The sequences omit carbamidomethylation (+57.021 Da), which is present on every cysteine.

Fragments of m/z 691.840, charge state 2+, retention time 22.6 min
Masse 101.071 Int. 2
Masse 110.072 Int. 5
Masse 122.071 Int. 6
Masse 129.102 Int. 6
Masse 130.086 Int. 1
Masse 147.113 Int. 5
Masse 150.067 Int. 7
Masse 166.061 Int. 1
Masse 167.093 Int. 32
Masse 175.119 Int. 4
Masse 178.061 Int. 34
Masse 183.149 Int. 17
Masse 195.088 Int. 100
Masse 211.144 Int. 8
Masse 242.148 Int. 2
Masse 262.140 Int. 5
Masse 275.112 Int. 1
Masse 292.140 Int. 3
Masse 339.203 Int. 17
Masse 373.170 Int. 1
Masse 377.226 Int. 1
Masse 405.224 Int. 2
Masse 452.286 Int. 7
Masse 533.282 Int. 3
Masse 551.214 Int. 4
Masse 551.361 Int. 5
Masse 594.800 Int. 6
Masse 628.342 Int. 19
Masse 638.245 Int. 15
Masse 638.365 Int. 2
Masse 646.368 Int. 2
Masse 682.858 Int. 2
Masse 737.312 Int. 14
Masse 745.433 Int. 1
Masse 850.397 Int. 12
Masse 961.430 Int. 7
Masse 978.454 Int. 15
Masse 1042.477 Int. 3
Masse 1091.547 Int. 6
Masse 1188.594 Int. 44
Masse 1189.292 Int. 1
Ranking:
- GHPIQIVSCEDK - 99%
Modified residues: only the fixed ones
Chemical formula: C58H95N17O20S
Explained intensity: 80%
Bonds covered: 9 of 11
Protein match: Amino acid ABC transporter (FRAAL3532, Q0RJY5)
Position in protein: 107-118
Organism: Frankia alni
Neutral mass: 1381.665 Da
Order taken from the database: G1-H2, C9-E10
Explained peaks: y(1) = 147.113 | y(2) = 262.140 | y(4) = 551.214 | y(5) = 638.245 | y(6) = 737.312 | y(7) = 850.397 | y(8) = 978.454 | y(9) = 1091.547 | y(10) = 1188.594 | y(10)²⁺ = 594.800 | b(2) = 195.088 | b(3) = 292.140 | b(4) = 405.224 | b(5) = 533.282 | b(6) = 646.368 | b(7) = 745.433 | y(1)-H2O = 129.102 | y(1)-NH3 = 130.086 | y(3)-H2O = 373.170 | y(8)-NH3 = 961.430 | a(2) = 167.093 | int PI-CO = 183.149 | int PI = 211.144 | int IQ = 242.148 | int PIQ = 339.203 | int PIQI = 452.286 | imm(Q) = 101.071 | imm(H) = 110.072

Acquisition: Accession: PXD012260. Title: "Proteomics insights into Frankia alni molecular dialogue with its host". Biological source: Frankia alni ACN14a. Recorded for this sample: strain: ACN14a. The digestion used trypsin. For these measurements the instrument was Q Exactive.